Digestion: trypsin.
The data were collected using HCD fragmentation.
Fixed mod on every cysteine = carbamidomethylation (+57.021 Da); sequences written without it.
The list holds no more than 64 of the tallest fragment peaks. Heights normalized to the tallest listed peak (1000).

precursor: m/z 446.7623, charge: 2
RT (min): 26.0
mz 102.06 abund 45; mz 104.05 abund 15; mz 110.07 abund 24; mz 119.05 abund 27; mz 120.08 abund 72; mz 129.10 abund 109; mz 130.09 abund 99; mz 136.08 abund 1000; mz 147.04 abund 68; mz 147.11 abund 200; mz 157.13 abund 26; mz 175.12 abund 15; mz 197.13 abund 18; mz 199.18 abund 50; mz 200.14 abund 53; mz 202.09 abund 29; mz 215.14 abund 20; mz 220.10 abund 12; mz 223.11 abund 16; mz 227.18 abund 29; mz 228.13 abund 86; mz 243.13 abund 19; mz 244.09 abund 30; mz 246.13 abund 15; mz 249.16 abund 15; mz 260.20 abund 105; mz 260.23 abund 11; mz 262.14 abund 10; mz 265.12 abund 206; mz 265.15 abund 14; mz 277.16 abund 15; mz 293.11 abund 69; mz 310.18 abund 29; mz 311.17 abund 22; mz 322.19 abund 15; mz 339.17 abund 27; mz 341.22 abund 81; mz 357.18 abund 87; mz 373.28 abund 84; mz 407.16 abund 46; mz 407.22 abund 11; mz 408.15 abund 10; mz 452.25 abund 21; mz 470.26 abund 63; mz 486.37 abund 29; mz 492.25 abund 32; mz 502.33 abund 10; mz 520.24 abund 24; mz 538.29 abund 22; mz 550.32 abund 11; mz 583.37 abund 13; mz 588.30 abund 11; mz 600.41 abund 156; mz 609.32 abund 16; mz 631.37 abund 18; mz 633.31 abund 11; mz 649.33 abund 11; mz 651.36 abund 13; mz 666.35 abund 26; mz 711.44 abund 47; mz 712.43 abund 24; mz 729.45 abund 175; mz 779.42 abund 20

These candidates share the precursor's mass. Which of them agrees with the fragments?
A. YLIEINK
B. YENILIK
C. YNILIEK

YENILIK (B). For the b and y ions, the match counts are 3 for A, 9 for B and 3 for C.

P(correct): 98%
Marked peaks: imm E at 102.06, y1-18 at 129.10, y1-17 at 130.09, imm Y at 136.08, y1 at 147.11, int(IL-28) at 199.18, int(NI-28) at 200.14, int(IL) at 227.18, int(NI) at 228.13, int(EN) at 244.09, y2 at 260.20, a2 at 265.12, b2 at 293.11, int(ENI-18) at 339.17, int(NIL) at 341.22, int(ENI) at 357.18, y3 at 373.28, b3 at 407.16, int(ENIL) at 470.26, y4 at 486.37, a4 at 492.25, b4 at 520.24, y5 at 600.41, y6-18 at 711.44, y6-17 at 712.43, y6 at 729.45